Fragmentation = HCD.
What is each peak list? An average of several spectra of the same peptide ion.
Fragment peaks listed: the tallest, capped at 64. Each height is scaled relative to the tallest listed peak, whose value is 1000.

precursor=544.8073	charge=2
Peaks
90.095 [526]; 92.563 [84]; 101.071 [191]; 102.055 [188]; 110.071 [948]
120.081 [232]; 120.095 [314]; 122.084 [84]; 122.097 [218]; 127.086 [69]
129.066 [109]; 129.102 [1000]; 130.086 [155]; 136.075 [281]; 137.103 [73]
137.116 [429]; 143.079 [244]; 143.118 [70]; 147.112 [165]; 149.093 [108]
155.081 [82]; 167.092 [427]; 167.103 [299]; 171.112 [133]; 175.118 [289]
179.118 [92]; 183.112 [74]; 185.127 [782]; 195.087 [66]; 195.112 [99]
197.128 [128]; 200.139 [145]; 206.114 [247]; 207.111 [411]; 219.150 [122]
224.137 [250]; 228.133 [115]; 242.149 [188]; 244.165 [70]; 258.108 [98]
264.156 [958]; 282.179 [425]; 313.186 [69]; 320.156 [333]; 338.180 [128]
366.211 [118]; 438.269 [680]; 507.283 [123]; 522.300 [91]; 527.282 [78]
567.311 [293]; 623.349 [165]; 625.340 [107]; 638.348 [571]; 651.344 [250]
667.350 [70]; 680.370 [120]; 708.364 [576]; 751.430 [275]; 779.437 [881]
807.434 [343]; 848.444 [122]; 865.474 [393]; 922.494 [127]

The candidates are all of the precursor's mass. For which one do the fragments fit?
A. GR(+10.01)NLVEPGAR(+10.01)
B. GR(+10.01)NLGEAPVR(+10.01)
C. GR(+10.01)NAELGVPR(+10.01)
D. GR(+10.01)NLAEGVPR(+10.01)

Result: D, GR(+10.01)NLAEGVPR(+10.01).

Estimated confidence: 0.99
What each peak is: 779.44 (a8); 185.13 (y1); 438.27 (y4); 708.36 (b7); 638.35 (y6); 282.18 (y2); 207.11 (b2-NH3); 865.47 (y8); 807.43 (b8); 567.31 (y5); 751.43 (y7); 651.34 (b6); 224.14 (b2); 102.06 (immonium E); 623.35 (a6); 338.18 (b3); 848.44 (y8-NH3); 680.37 (a7); 258.11 (int. AEG); 522.30 (b5)